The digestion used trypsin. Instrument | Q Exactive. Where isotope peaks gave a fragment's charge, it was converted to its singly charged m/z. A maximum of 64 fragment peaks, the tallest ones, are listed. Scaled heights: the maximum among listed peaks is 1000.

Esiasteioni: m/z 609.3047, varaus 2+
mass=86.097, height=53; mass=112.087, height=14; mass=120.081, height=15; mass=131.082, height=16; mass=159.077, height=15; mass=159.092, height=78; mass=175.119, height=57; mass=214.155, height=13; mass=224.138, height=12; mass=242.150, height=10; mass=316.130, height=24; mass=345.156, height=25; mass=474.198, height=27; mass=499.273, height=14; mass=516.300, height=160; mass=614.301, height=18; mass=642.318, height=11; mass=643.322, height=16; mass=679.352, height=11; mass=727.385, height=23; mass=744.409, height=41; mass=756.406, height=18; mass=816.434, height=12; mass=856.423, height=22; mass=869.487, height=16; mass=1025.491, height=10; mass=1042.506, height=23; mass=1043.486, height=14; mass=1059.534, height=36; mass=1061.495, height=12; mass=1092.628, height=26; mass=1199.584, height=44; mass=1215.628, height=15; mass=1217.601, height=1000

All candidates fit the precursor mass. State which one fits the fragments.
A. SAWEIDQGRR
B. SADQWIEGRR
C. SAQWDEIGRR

The answer is A.

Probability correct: 99%
Assigned peaks:
- 86.10: imm. L/I
- 112.09: imm. R-NH3
- 131.08: a2
- 159.08: b2
- 159.09: imm. W
- 175.12: y1
- 345.16: b3
- 474.20: b4
- 499.27: y4-NH3
- 516.30: y4
- 614.30: y5-NH3
- 727.39: y6-NH3
- 744.41: y6
- 856.42: y7-NH3
- 1042.51: y8-NH3
- 1043.49: b9
- 1059.53: y8
- 1217.60: parent